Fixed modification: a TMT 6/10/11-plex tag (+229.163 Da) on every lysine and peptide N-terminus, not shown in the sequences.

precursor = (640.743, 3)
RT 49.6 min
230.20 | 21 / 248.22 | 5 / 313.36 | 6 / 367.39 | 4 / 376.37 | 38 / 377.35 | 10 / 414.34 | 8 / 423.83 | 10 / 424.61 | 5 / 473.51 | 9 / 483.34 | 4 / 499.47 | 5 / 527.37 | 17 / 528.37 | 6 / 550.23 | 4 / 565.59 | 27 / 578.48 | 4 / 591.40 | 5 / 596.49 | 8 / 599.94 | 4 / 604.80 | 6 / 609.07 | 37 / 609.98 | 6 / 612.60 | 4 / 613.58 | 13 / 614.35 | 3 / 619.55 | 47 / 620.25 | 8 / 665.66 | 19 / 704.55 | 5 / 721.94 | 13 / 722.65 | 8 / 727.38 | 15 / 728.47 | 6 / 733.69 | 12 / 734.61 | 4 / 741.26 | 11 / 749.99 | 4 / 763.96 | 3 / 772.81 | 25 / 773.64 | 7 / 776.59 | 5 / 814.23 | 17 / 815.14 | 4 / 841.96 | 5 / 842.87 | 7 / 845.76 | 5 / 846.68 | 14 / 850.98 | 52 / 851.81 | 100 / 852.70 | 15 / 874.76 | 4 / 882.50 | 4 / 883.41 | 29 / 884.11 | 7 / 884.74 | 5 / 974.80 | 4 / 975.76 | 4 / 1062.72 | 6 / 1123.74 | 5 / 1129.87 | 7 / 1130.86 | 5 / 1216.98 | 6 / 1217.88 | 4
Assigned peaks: y2^2 367.39, y1 376.37, y3^2 423.83, y4^2 473.51, y6^2 565.59, b3 591.40, y7^2 609.07, y8^2 665.66, b4 704.55, y9^2 721.94, y2 733.69, y2 M+1 734.61, y10^2 772.81, y3 846.68, b7 975.76, y6 1129.87, y6 M+1 1130.86, y7 1216.98, y7 M+1 1217.88
Peptide call: M(+15.99)TLISPSVLKK
Posterior probability: 0.99
PTMs: oxidation on M1 | Chemical formula: C79[13C]12H161N16[15N]3O22S | Calculated monoisotopic mass: 1919.2098 Da | Share of listed intensity explained: 32% | Backbone bonds with an ion: 9 of 10 | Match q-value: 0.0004 | From protein: Lysine-specific demethylase 4C (KDM4C, Q9H3R0) | Protein's organism: Homo sapiens | Precursor neutral mass: 1919.207 Da | Order taken from the database: P6-S7

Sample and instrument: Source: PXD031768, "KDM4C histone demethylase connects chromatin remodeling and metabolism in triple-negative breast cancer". Sampled organism(s): Homo sapiens. Experimental condition: extract: KDM4C chromatin immunoprecipitation (RIME). The protein sample was treated with trypsin for digestion. These are CID spectra acquired on LTQ Orbitrap Velos. The fragment scans are low resolution (about ±0.5 m/z).